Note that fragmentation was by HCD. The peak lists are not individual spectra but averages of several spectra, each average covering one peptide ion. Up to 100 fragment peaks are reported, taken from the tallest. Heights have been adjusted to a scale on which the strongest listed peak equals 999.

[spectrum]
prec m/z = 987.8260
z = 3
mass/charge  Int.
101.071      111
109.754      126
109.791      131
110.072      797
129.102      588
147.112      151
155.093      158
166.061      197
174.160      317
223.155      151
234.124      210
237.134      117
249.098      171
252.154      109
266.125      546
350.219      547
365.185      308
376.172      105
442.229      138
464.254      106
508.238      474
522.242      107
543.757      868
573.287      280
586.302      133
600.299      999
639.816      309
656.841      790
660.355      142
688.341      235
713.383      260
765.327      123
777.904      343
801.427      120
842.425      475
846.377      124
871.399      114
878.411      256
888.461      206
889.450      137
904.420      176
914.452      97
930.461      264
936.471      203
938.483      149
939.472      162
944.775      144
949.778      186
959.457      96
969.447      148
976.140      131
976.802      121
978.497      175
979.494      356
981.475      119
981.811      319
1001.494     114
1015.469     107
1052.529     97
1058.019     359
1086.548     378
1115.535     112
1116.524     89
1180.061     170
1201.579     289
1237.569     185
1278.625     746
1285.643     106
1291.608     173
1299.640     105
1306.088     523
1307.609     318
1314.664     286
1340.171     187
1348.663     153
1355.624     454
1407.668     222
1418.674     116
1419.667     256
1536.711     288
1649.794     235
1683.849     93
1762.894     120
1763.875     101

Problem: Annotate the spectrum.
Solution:
147.112	y_1+
365.185	y_3+
464.254	y_4+
688.341	y_6+
801.427	y_7+
938.483	y_8+
1052.529	y_9+
1278.625	y_11+
639.816	y_11++
1407.668	y_12+
1536.711	y_13+
1649.794	y_14+
266.125	b_2+
522.242	b_4+
765.327	b_7+
878.411	b_8+
1015.469	b_9+
508.238	b_9++
543.757	b_10++
600.299	b_11++
656.841	b_12++
713.383	b_13++
777.904	b_14++
1683.849	b_15+
842.425	b_15++
129.102	y_1-H2O+
1340.171	y_24-NH3++
249.098	b_2-NH3+
376.172	b_3-H2O+
1763.875	b_16-NH3+
237.134	int HV
101.071	imm. Q
110.072	imm. H
939.472	y_8+ M+1

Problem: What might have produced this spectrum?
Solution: HQQQGGEIHALLLEEPENHLSHVSMK 0.99

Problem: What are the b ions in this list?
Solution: b2, b4, b7, b8, b9, b10, b11, b12, b13, b14 and b15.